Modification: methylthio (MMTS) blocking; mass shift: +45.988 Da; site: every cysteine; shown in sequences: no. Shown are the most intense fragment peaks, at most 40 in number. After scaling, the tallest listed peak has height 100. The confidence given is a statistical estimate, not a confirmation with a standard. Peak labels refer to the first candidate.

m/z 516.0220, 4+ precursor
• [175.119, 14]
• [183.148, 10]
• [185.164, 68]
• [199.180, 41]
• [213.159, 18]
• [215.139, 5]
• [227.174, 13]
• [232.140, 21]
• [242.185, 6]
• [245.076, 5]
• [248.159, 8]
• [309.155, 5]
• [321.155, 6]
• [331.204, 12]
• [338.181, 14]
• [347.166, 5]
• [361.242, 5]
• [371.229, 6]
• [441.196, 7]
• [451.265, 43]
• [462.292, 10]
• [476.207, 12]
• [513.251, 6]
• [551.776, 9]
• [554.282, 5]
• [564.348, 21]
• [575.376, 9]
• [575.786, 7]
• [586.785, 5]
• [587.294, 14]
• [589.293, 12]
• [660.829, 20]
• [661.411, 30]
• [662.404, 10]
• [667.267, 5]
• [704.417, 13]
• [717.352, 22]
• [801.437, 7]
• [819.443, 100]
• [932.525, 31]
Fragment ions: 175.119 y1 +R; 338.181 y2 +Y; 451.265 y3 +L; 564.348 y4 +L; 331.204 y5++ +P; 242.185 b2 +LK; 371.229 b3 +E; 575.786 b10++; 321.155 y2-NH3; 667.267 internal-PSHSEE
Peptide: LKELPSHSEEYSPLLYR [0.99]
Modified residues: none | Formula: C94H145N23O29 | Calculated monoisotopic mass: 2060.0579 Da | Share of listed intensity explained: 20% | Bonds covered: 8 of 16 | Taxon: Saccharomyces cerevisiae | Order taken from the database: L1-K2, L4-E10, Y11-S12
Likely interfering peptide: VLDELTLTK (2+, m/z 516.30): 213.159 b2; 248.159 y2; 361.242 y3; 462.292 y4; 575.376 y5; 704.417 y6; 819.443 y7; 932.525 y8

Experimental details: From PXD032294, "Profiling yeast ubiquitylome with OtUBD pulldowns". Sample from Saccharomyces cerevisiae. The sample: material: whole cell lysate, affinity pulldown eluate; medium: YPD; time: mid-exponential phase. Peptides were produced with trypsin as the protease. Recorded on Q Exactive.